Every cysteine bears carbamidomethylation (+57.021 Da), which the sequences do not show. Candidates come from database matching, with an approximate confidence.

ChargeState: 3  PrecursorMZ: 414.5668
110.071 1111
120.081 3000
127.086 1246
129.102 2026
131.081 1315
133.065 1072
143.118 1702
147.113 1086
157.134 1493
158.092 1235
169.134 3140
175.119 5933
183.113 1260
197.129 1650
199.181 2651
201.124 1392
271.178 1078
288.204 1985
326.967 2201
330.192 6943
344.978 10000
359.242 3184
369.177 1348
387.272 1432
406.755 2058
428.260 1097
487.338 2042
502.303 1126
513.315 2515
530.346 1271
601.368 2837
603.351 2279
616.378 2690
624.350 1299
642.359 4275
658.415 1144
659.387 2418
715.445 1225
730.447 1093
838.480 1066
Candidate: GLSEPEK[+43.0058]ALVR - 35%; else other - 65%
Measured neutral mass: 1240.679 Da
Ion assignments: 143.118 [a2] | 158.092 [y1-NH3] | 175.119 [y1] | 369.177 [b4-H2O] | 387.272 [y3] | 428.260 [y7++] | 838.480 [y7-NH3]

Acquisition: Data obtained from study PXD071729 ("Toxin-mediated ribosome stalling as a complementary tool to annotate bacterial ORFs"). The biological material was derived from Mycobacterium tuberculosis H37Rv. Digested with trypsin. Data were collected on Orbitrap Eclipse.